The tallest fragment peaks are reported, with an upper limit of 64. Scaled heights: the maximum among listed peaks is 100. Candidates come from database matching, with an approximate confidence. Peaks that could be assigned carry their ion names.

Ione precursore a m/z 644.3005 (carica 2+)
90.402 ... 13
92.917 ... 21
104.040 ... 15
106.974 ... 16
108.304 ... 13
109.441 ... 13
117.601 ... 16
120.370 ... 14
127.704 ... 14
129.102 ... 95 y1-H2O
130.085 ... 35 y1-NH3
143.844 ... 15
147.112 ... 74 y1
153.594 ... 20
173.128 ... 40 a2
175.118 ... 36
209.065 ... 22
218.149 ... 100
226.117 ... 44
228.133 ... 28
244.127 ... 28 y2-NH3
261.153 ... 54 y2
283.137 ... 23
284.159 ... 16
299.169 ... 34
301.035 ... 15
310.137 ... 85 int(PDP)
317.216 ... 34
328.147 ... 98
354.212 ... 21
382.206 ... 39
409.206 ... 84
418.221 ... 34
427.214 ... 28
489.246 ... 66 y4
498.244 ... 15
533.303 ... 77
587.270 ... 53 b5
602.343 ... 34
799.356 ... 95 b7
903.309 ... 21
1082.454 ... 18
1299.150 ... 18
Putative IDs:
- SIDRDPDPMNK [90%]
Monoisotopic mass: 1286.5925 Da
Error: -4.7 ppm
Intensity explained: 38%
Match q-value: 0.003
Protein: Outer membrane lipoprotein BamD-like domain-containing protein (NITMOv2_0710, A0A0K2G847)
Residues: 106-116

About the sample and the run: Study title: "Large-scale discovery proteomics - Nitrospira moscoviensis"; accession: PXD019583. Taxonomy: Nitrospira moscoviensis. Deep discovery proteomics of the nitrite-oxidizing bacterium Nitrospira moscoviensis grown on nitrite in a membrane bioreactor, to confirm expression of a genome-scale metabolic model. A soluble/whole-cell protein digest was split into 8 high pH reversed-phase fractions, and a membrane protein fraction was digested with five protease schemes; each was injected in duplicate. Recorded for this sample: run type: fraction series; strain: M-1; genome: NZ_CP011801.1; material: cells; medium: NOB mineral salts medium with nitrite; setting: membrane bioreactor, steady state; extract: soluble protein fraction, high pH reversed-phase fractionated; fraction: high pH fraction 1. Protease used: trypsin. Instrument of acquisition: Q Exactive.